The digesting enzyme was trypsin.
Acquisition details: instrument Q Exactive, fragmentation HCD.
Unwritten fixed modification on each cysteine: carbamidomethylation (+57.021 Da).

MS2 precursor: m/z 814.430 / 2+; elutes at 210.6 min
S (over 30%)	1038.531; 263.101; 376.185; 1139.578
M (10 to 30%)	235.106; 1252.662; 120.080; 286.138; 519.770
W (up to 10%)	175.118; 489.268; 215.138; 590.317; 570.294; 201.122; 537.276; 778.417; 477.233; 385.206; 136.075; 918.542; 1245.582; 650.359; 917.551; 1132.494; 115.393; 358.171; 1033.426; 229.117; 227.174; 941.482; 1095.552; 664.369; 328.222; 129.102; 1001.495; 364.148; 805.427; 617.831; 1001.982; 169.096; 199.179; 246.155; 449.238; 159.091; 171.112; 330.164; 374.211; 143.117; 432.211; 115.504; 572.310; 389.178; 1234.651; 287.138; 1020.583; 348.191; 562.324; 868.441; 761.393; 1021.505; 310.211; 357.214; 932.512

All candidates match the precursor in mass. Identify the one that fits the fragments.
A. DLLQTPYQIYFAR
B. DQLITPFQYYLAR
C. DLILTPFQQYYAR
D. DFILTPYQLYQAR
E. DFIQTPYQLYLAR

Option: D; peptide: DFILTPYQLYQAR.

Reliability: 90%
Assignments: {"y8": 1038.53, "b2": 263.10, "b3": 376.19, "y9": 1139.58, "a2": 235.11, "y10": 1252.66, "immonium F": 120.08, "y8(2+)": 519.77, "y1": 175.12, "b4": 489.27, "int(LT)": 215.14, "b5": 590.32, "y9(2+)": 570.29, "y4": 537.28, "y6": 778.42, "immonium Y": 136.08, "y5": 650.36, "b3-18": 358.17, "int(IL)": 227.17, "y7": 941.48, "int(ILT)": 328.22, "y10-18(2+)": 617.83, "int(IL-28)": 199.18, "y2": 246.16, "y3": 374.21, "b5-18": 572.31, "int(PYQ)": 389.18, "y10-18": 1234.65, "a3": 348.19, "a5": 562.32, "y6-17": 761.39, "y8-17": 1021.51, "int(ILT-18)": 310.21}